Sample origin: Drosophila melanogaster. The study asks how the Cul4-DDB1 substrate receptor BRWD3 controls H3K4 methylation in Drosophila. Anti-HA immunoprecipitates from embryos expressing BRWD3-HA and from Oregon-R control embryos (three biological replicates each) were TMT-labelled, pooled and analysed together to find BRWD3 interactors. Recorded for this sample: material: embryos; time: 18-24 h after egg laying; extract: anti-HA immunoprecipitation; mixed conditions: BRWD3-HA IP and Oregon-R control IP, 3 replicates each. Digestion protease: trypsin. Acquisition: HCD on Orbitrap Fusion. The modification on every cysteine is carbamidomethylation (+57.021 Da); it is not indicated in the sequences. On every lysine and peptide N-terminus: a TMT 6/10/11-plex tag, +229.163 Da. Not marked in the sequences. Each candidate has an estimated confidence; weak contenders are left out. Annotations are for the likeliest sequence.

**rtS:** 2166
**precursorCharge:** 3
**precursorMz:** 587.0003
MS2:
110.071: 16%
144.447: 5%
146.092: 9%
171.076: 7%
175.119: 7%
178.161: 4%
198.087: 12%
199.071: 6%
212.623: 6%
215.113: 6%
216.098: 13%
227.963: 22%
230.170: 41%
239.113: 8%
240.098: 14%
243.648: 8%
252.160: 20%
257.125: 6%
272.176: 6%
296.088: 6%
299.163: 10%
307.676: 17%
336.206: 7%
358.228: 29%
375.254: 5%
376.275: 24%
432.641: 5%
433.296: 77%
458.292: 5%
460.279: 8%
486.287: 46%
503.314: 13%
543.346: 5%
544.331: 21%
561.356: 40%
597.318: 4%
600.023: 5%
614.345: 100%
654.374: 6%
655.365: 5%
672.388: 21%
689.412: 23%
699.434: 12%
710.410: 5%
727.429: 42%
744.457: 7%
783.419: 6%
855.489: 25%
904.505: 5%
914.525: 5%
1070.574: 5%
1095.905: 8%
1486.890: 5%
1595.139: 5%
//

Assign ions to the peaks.
198.09 -> internal QS-H2O; 216.10 -> internal QS; 230.17 -> tag ion; 257.13 -> internal QQ; 358.23 -> b1; 376.28 -> y1; 433.30 -> y2; 458.29 -> a2; 486.29 -> b2; 543.35 -> y3-H2O; 544.33 -> y3-NH3; 561.36 -> y3; 597.32 -> b3-NH3; 614.35 -> b3; 672.39 -> y4-NH3; 689.41 -> y4; 699.43 -> a4; 727.43 -> b4; 855.49 -> b5; 904.51 -> y6; 1070.57 -> b7

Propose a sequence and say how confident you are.
QQQLQSQQQGK
Chance of being right: 99%

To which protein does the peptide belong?
Hat-trick, isoform D (htk, Q9VWP5), residues 2473 to 2483.